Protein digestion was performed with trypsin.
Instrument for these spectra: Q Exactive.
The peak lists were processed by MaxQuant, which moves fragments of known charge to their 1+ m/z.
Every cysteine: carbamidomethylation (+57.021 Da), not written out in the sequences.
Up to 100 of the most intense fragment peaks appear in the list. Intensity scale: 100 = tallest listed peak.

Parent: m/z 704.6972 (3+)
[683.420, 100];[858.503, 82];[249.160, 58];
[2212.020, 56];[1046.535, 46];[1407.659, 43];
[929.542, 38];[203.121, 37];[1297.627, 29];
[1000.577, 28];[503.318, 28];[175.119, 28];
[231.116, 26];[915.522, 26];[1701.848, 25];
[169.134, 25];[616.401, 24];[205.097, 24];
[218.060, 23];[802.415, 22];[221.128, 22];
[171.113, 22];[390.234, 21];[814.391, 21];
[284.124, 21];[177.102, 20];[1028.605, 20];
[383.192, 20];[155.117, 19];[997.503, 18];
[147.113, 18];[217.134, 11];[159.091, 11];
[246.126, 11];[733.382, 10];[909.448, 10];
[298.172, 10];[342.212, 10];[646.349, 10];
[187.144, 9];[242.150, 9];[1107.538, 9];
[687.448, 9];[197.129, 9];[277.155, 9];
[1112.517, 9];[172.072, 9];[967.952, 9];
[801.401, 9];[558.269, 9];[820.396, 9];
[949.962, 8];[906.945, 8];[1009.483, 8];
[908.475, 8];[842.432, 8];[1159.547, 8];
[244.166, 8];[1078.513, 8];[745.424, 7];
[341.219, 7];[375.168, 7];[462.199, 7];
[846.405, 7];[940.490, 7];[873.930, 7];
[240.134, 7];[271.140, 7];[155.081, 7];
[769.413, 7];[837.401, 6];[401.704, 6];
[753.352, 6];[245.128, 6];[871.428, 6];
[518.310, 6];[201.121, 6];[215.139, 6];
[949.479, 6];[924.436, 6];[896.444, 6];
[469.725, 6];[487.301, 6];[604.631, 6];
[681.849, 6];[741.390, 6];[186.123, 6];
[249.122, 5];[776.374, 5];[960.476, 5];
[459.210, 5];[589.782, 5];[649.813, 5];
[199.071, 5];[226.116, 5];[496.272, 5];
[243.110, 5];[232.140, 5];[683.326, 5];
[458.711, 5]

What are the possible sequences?
VMKPYNSYEAAGNAILSGVK
Certainty: 99%
Alternative assignments: none

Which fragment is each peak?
[(858.503, "y(9)"), (929.542, "y(10)"), (203.121, "a(2)"), (1000.577, "y(11)"), (503.318, "y(5)"), (231.116, "b(2)"), (616.401, "y(6)"), (390.234, "y(4)"), (147.113, "y(1)"), (1112.517, "b(9)"), (820.396, "b(7)"), (375.168, "PYN internal"), (462.199, "PYNS internal"), (896.444, "b(17)-H2O 2+"), (681.849, "y(14)-NH3 2+"), (243.110, "AGN internal")]

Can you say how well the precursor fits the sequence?
Using the theoretical m/z of 704.6980, one obtains an error of -1.1 ppm.

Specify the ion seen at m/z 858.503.
That peak, m/z 858.503, is y(9): the last 9 residues (GNAILSGVK), charge 1+.